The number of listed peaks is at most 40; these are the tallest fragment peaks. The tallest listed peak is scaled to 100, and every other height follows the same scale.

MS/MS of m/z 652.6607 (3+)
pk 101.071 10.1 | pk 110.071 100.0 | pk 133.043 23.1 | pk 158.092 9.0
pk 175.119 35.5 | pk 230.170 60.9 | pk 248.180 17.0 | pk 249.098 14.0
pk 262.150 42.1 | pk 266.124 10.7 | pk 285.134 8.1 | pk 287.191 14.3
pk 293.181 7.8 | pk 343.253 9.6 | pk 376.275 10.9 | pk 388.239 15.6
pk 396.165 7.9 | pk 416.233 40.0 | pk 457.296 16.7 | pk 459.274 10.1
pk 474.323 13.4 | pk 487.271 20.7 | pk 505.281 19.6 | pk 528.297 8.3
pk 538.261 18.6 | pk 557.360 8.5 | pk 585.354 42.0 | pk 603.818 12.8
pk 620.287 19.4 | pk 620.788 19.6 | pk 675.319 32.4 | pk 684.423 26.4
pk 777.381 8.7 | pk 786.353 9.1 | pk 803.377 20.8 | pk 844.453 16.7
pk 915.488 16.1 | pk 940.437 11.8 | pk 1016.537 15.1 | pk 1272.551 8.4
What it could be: {"[TMT6plex]-LNQVC[Carbamidomethyl]ATHQHFESR": "very strong"}
Theoretical neutral mass: 1954.9635 Da; Error: -1.6 ppm; Share of listed intensity explained: 68%; Bonds covered: 12 of 13; Species: Mus musculus; Order not shown by the fragments: F11-E12
Ion assignments: 101.071 (imm. Q) | 110.071 (imm. H) | 133.043 (imm. C(cam)) | 158.092 (y1-NH3+) | 175.119 (y1+) | 230.170 (cleaved tag) | 262.150 (y2+) | 266.124 (int. HQ) | 285.134 (int. HF) | 343.253 (b1+) | 457.296 (b2+) | 538.261 (y4+) | 557.360 (a3+) | 585.354 (b3+) | 675.319 (y5+) | 684.423 (b4+) | 786.353 (y6-NH3+) | 803.377 (y6+) | 844.453 (b5+) | 915.488 (b6+) | 940.437 (y7+) | 1016.537 (b7+) | 1272.551 (y10+)

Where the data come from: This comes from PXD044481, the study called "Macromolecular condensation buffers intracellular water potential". This one is from Mus musculus. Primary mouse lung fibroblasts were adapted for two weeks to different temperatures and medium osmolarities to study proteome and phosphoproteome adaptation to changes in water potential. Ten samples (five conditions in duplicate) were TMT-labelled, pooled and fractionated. Protease for the digest: trypsin. Mass spectrometer Q Exactive, fragmentation HCD.